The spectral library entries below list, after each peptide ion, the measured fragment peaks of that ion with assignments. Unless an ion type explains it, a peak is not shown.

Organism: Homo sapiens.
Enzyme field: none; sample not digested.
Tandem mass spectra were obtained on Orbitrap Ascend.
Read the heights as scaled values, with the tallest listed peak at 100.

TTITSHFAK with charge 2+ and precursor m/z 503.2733
120.081 [7] "imm F"; 129.102 [19] "y1-H2O"; 130.086 [27] "y1-NH3";
147.113 [10] "y1"; 175.108 [21] "a2"; 185.092 [17] "b2-H2O";
203.103 [16] "b2"; 298.176 [11] "b3-H2O"; 365.219 [8] "y3";
485.251 [9] "y4-NH3"; 494.265 [12] "parent-H2O++"; 494.764 [18] "parent-NH3++";
589.311 [34] "y5"; 690.358 [100] "y6"; 803.442 [95] "y7";
904.484 [10] "y8"
Confidence: 99%

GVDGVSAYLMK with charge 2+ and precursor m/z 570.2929
129.102 [89] "a2"; 136.076 [53] "imm Y"; 147.113 [12] "y1";
157.098 [11] "b2"; 272.124 [7] "b3"; 278.154 [7] "y2";
322.141 [10] "int(SAY)"; 391.236 [7] "y3"; 561.775 [8] "parent-NH3++";
625.340 [9] "y5"; 712.370 [64] "y6"; 851.435 [10] "y8-NH3";
868.460 [29] "y8"; 983.487 [100] "y9"
Confidence: 99%